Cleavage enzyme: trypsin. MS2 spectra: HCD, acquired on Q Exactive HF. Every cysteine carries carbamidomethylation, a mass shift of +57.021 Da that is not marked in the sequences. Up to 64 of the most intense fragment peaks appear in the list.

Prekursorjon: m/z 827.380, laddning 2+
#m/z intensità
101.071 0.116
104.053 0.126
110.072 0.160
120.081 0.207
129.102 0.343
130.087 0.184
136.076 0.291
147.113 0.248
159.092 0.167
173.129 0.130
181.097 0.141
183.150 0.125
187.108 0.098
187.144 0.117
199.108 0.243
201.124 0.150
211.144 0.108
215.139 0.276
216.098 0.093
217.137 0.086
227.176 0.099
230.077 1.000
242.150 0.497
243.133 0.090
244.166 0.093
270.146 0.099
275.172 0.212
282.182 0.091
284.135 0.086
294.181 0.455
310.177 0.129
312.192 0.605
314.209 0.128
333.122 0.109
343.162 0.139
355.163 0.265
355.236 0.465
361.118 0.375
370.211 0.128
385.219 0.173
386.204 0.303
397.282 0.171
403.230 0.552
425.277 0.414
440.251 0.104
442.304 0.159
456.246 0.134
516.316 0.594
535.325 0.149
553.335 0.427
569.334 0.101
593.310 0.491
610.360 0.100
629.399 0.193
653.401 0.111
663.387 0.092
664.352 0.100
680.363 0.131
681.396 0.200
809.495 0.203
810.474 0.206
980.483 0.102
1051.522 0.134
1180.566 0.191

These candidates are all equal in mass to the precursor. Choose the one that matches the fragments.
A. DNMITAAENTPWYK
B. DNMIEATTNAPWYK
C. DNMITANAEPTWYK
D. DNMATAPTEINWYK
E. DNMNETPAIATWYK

Candidate B. Looking at matched b and y ions, we get 6 for A, 9 for B, 5 for C, 4 for D and 4 for E.

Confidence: very high
Explained peaks: {"imm(M)": 104.053, "y1-H2O+": 129.102, "y1-NH3+": 130.087, "imm(Y)": 136.076, "y1+": 147.113, "imm(W)": 159.092, "b2+": 230.077, "y2+": 310.177, "a3+": 333.122, "b3+": 361.118, "y4+": 593.310, "y5+": 664.352, "y8+": 980.483, "y9+": 1051.522, "y10+": 1180.566}